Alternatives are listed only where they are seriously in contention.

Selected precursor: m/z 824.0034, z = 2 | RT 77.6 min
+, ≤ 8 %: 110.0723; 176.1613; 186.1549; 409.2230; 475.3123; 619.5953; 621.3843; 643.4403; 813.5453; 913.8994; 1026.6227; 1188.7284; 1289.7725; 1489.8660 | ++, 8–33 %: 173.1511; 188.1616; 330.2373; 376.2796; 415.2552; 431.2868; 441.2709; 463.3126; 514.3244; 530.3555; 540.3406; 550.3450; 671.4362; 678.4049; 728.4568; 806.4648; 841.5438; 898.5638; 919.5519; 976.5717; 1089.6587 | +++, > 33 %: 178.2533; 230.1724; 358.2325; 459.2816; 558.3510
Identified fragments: y1 at 376.2796, y2 at 463.3126, y3 at 550.3450, y4 at 621.3843, y5 at 678.4049, y7 at 806.4648, y8 at 919.5519, y9 at 976.5717, y10 at 1089.6587, y11 at 1188.7284, y12 at 1289.7725, b1 at 358.2325, b2 at 459.2816, b3 at 558.3510, b4 at 671.4362, b5 at 728.4568, b6 at 841.5438, b7 at 898.5638, b9 at 1026.6227, b2-H2O at 441.2709, b3-H2O at 540.3406, a1 at 330.2373, a2 at 431.2868, a3 at 530.3555, a4 at 643.4403, a6 at 813.5453, tag ion at 230.1724
Rank 1: [+229.1629]-QTVIGLGAGASSK[+229.1629] (99%)
Theoretical neutral mass: 1645.9769 Da
Share of listed intensity explained: 80%
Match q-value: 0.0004
Protein: Coproporphyrinogen dehydrogenase (Dhaf_3606, B8FQT6)
Position in protein: 459-471
Measured neutral mass: 1645.992 Da
Order not fixed by the main ion series: none

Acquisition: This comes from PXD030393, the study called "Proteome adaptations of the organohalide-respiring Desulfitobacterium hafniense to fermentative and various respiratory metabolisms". Biological source: Desulfitobacterium hafniense DCB-2. Conditions of this sample: strain: DCB-2; material: cells; extract: OFF-Gel peptide fraction; fraction: 12. Enzyme used for proteolysis: trypsin. These are HCD spectra acquired on Orbitrap Fusion Lumos.